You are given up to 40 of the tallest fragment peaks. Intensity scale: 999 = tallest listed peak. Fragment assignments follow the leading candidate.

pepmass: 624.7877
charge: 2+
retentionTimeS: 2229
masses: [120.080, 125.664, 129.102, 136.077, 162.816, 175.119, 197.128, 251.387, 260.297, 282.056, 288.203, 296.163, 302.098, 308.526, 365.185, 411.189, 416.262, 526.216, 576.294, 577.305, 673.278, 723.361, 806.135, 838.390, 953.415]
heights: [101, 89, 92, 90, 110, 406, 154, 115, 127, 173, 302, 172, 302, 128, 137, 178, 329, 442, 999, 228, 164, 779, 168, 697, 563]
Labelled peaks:
| m/z | ion |
|---|---|
| 576.294 | y4 |
| 723.361 | y5 |
| 838.390 | y6 |
| 953.415 | y7 |
| 526.216 | b5 |
| 175.119 | y1 |
| 416.262 | y3 |
| 302.098 | int ADD |
| 288.203 | y2 |
| 411.189 | b4 |
| 296.163 | b3 |
| 673.278 | b6 |
| 197.128 | a2 |
| 120.080 | immonium F |
Proposed peptides:
#1 [Gln->pyro-Glu]-QLADDFC[Carbamidomethyl]QIR (prob. 99%)
Modifications: cyclisation to pyroglutamate on the N-terminus and carbamidomethylation on C7
Elemental formula: C53H81N15O18S
Backbone bonds with an ion: 7 of 9
Organism: Ferrimicrobium acidiphilum
Neutral mass: 1247.561 Da

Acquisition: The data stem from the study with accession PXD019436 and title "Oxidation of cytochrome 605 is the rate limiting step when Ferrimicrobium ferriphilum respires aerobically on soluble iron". Taxon: Ferrimicrobium acidiphilum DSM 19497. Recorded for this sample: strain: DSM 19497; material: cells. Enzyme: trypsin. The measurements used Orbitrap Fusion as the mass spectrometer and HCD for fragmentation.